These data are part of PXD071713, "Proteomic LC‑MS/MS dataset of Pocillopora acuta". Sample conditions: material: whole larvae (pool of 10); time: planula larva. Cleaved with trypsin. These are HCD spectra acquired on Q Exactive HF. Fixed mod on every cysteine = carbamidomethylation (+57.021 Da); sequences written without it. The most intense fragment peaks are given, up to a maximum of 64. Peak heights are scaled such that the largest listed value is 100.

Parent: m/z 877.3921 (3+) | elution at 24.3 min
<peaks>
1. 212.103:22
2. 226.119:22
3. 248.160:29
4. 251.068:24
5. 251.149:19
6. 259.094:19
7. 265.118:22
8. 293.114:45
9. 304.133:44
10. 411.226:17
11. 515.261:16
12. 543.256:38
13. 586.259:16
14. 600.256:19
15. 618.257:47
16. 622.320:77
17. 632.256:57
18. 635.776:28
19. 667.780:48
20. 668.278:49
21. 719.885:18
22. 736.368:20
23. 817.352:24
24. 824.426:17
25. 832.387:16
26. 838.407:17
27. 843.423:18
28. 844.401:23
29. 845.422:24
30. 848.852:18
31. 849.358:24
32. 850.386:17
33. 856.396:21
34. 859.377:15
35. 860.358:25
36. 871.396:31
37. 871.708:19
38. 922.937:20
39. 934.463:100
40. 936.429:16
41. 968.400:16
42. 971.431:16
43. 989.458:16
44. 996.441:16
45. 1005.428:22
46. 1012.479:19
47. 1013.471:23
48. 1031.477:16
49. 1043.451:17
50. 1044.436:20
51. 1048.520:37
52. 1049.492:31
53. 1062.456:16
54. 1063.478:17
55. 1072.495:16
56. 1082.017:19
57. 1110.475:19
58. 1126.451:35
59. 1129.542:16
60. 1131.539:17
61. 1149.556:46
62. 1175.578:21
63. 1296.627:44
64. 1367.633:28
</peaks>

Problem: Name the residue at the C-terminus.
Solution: Lysine [K].

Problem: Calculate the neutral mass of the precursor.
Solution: 2629.154 Da, calculated as (m/z − 1.00728) × 3.

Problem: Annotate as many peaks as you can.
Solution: 248.160 = y2; 411.226 = y3; 622.320 = y5; 736.368 = y6; 934.463 = y8; 1048.520 = y9; 1149.556 = y10; 1296.627 = y11; 1367.633 = y12; 293.114 = b2; 543.256 = b4; 968.400 = b7; 1126.451 = b9; 632.256 = b10²⁺; 667.780 = b11²⁺; 848.852 = b14²⁺; 1110.475 = b19²⁺; 1031.477 = y9-NH3; 1131.539 = y10-H2O; 1005.428 = b8-CH4SO; 1062.456 = b9-CH4SO; 1044.436 = b18-H2O²⁺; 265.118 = a2; 515.261 = a4; 871.396 = p-H2O³⁺; 871.708 = p-NH3³⁺; 212.103 = int NP; 251.149 = int LH; 668.278 = b11²⁺ M+1; 849.358 = b14²⁺ M+1

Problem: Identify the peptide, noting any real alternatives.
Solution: YELHM[+15.9949]YDTGHAFTNPTNPNYTK (0.99)

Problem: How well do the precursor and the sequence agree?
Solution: m/z (calc) = 877.3921; error = 0.0 ppm.

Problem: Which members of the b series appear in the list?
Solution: b2, b4, b7, b9, b10, b11, b14 and b19.

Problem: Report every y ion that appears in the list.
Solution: y2, y3, y5, y6, y8, y9, y10, y11 and y12.

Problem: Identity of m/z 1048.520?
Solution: The ion observed at m/z 1048.520 is y9. It represents the last 9 residues (NPTNPNYTK), charge 1+.